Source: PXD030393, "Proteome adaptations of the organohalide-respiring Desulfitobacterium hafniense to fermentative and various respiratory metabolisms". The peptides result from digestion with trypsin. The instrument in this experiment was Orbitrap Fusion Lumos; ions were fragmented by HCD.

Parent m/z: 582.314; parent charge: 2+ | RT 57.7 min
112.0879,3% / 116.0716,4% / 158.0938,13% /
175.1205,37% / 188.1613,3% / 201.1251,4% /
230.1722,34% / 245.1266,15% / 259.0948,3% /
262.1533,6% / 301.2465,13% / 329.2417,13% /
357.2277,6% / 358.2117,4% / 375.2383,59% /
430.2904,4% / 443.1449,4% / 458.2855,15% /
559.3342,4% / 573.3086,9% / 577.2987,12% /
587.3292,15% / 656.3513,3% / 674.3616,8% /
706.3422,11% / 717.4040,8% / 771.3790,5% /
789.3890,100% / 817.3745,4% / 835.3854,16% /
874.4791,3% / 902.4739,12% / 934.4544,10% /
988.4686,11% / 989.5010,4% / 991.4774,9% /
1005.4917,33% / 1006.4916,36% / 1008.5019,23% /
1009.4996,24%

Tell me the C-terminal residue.
Arginine, R.

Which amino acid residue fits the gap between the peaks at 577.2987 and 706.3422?
The match is glutamate (E): gap 129.0435, residue mass 129.0426.

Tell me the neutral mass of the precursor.
The m/z less the proton mass (1.00728), all multiplied by 2, is 1162.613 Da.

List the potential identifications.
[+229.1629]-VEESDLSR
Estimated probability: 99%

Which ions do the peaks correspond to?
- y1, 175.1205
- y2, 262.1533
- y3, 375.2383
- y5, 577.2987
- y6, 706.3422
- y7, 835.3854
- b1, 329.2417
- b2, 458.2855
- b3, 587.3292
- b4, 674.3616
- b5, 789.3890
- b6, 902.4739
- b7, 989.5010
- y1-NH3, 158.0938
- y2-NH3, 245.1266
- y3-H2O, 357.2277
- y3-NH3, 358.2117
- y7-H2O, 817.3745
- b4-H2O, 656.3513
- b5-H2O, 771.3790
- a1, 301.2465
- a2, 430.2904
- a3, 559.3342
- a6, 874.4791
- prec-H2O(2+), 573.3086
- internal-LS, 201.1251
- internal-EE, 259.0948
- imm R-NH3, 112.0879
- tag ion, 230.1722

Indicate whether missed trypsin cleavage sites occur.
Zero.

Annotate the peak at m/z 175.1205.
It is y1 at m/z 175.1205: the last residue (R), charge 1+.

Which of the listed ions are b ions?
b1, b2, b3, b4, b5, b6 and b7.